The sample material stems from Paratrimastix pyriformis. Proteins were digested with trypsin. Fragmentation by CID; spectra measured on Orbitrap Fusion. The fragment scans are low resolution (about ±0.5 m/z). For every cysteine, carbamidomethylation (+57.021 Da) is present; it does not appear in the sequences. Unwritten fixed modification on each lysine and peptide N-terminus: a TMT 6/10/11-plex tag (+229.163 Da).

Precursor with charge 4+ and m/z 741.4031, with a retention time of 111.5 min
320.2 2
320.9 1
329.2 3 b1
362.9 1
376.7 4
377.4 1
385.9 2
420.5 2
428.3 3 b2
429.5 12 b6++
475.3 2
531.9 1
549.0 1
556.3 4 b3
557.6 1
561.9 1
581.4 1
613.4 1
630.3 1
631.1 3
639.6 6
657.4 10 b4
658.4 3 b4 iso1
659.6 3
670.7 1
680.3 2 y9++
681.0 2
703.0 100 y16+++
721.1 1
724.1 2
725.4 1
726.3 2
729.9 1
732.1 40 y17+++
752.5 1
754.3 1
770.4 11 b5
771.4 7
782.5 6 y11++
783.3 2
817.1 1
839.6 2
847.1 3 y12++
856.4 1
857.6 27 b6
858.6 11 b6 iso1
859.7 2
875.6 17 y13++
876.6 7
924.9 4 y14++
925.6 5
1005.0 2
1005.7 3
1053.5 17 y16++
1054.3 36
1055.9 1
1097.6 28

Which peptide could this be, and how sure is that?
1. VVQTISPCVGEGFVVVDKDYHR, high, 99%

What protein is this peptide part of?
2'-5' RNA ligase (PAPYR_8858, A0ABQ8UF59), residues 277 to 298.

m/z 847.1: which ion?
m/z: 847.1 | Ion: y12++ | Description: the last 12 residues (EGFVVVDKDYHR), charge 2+

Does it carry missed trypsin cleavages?
No cut occurred after K18, so the count is 1.

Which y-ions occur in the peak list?
y9, y11, y12, y13, y14, y16 and y17.